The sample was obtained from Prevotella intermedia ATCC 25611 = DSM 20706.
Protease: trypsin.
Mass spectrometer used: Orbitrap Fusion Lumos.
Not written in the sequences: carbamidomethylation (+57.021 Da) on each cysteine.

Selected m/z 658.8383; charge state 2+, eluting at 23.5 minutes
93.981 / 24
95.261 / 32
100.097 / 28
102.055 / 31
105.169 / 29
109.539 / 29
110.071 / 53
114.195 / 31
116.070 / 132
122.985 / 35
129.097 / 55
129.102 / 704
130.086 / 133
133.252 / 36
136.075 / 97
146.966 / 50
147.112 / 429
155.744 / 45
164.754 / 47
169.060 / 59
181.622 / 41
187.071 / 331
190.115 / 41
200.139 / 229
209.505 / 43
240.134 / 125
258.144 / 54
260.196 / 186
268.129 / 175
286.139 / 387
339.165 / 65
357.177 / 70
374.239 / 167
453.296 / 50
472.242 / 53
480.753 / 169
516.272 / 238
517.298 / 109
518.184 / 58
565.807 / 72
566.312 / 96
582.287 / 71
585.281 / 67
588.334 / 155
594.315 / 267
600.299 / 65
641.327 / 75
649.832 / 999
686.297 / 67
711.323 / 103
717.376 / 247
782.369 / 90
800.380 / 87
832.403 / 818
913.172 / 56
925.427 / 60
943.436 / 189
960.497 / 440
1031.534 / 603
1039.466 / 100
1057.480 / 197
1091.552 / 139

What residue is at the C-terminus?
That is lysine (K).

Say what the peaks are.
147.112 = y1, 260.196 = y2, 374.239 = y3, 517.298 = y4, 588.334 = y5, 717.376 = y6, 832.403 = y7, 960.497 = y8, 480.753 = y8^2+, 1031.534 = y9, 516.272 = y9^2+, 565.807 = y10^2+, 594.315 = y11^2+, 187.071 = b2, 286.139 = b3, 357.177 = b4, 600.299 = b6, 800.380 = b8, 943.436 = b9, 1057.480 = b10, 129.102 = y1-H2O, 130.086 = y1-NH3, 472.242 = y8-NH3^2+, 169.060 = b2-H2O, 268.129 = b3-H2O, 339.165 = b4-H2O, 582.287 = b6-H2O, 711.323 = b7-H2O, 782.369 = b8-H2O, 925.427 = b9-H2O, 1039.466 = b10-H2O, 102.055 = a1, 258.144 = a3, 649.832 = parent-H2O^2+, 200.139 = int(AK), 566.312 = y10^2+ 13C

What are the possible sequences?
  EGVAKDEAE(+14.02)NLK (fairly high, 90%)